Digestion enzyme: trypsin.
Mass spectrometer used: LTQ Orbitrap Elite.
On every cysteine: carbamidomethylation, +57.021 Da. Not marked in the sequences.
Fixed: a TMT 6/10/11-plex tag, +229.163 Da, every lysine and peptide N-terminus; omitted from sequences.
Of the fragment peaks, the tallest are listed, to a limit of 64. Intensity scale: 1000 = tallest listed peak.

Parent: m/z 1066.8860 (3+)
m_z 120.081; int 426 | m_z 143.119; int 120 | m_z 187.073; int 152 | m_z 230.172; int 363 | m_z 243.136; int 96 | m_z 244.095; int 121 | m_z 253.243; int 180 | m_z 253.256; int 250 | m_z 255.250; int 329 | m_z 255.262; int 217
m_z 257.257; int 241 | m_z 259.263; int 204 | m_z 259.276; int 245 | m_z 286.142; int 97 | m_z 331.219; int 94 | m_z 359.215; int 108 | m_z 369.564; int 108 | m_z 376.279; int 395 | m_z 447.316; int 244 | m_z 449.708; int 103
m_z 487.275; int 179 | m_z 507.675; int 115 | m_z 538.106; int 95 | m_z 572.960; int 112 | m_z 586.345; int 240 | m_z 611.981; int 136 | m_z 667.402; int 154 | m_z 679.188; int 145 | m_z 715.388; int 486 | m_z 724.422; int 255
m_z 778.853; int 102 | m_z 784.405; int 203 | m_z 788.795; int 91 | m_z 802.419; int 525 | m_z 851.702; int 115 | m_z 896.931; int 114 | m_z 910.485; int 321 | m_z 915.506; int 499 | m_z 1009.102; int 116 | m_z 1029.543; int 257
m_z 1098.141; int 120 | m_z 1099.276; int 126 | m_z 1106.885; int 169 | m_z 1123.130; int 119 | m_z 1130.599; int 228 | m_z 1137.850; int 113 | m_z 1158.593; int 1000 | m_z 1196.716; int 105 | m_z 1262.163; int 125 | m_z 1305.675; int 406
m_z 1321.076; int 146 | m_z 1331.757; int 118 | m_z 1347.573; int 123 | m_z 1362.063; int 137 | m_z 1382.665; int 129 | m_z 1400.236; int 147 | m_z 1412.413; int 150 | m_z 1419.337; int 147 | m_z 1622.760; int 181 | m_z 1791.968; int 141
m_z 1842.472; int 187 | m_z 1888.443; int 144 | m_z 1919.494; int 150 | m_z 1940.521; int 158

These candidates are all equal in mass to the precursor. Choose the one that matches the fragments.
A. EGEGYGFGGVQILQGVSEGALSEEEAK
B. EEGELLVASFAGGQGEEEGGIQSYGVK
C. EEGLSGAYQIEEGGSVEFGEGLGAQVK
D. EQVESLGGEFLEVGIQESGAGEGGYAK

The answer is D. Tally of matched b and y ions: 3 for A, 2 for B, 3 for C and 13 for D.

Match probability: 0.90
Explained peaks: 376.279 y1+ | 447.316 y2+ | 667.402 y4+ | 724.422 y5+ | 910.485 y7+ | 359.215 b1+ | 487.275 b2+ | 586.345 b3+ | 715.388 b4+ | 802.419 b5+ | 915.506 b6+ | 1029.543 b8+ | 1158.593 b9+ | 784.405 b5-H2O+ | 331.219 a1+ | 1130.599 a9+ | 187.073 internal GE | 243.136 internal LE | 244.095 internal GGE | 286.142 internal EVG | 120.081 F immonium | 230.172 whole tag